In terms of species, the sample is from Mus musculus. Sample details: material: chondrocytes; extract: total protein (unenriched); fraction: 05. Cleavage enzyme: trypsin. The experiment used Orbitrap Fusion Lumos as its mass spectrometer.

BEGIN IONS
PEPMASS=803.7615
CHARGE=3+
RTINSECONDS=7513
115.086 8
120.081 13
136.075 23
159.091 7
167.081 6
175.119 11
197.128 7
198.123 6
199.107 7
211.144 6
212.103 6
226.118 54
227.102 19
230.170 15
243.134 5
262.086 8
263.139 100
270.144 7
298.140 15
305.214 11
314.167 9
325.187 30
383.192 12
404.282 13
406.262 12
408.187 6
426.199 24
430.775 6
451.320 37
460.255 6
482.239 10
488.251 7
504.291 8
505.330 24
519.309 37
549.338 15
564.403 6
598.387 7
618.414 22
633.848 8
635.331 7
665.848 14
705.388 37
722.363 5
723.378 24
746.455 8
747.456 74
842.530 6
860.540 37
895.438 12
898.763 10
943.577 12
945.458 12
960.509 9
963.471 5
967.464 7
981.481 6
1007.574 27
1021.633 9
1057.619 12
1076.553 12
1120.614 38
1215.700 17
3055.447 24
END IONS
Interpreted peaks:
| m/z | ion |
|---|---|
| 263.139 | y2+ |
| 747.456 | b4+ |
| 860.540 | b5+ |
| 325.187 | int(PQV) |
| 1007.574 | b6+ |
| 505.330 | b2+ |
| 426.199 | y3+ |
| 136.075 | Imm-Y |
| 618.414 | b3+ |
| 298.140 | int(PEA) |
| 120.081 | Imm-F |
| 943.577 | b6-CH4SO+ |
| 406.262 | b1+ |
| 1057.619 | b7-CH4SO+ |
| 305.214 | cleaved tag |
| 488.251 | int(PQVY) |
| 842.530 | b5-H2O+ |
Hits:
1. (tmtpro)-TVLELM(ox)NPEAQLPQVYPF (90%)
Modifications: a TMTpro tag on the N-terminus and oxidation on M6
Monoisotopic mass: 2408.2622 Da
Intensity explained: 43%
Bond coverage: 8 of 17
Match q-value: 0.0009
Source protein: Ras GTPase-activating-like protein IQGAP1 (Iqgap1, Q9JKF1)
Location: 407-424
Cleavage: one end was not made by the enzyme